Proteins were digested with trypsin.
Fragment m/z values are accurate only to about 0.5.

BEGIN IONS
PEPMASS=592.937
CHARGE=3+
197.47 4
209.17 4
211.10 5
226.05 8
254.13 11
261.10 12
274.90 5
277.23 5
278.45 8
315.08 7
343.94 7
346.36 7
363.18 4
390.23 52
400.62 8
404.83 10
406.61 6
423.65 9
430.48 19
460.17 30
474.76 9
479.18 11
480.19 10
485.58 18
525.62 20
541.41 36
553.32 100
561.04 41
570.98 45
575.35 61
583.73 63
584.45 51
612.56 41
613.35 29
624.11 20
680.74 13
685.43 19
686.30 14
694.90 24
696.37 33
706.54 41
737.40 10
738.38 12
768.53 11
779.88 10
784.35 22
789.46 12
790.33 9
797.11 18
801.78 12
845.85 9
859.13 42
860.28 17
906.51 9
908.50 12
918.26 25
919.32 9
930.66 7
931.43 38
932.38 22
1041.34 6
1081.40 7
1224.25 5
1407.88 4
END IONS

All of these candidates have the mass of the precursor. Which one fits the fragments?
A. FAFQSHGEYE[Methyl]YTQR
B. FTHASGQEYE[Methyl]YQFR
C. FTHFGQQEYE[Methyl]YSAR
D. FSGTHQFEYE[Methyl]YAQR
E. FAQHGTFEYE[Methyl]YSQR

E

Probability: 90%
Peak identities: 553.32: y4+, 390.23: y3+, 859.13: y6+, 612.56: b10++, 541.41: b9++ or b5+, 696.37: y5+, 460.17: b8++, 918.26: b8+, 685.43: b11-H2O++, 430.48: y6++, 860.28: y6+ M+1, 801.78: b13++, 789.46: b7+, 779.88: y12++, 919.32: b8+ M+1, 1081.40: b9+, 277.23: y4++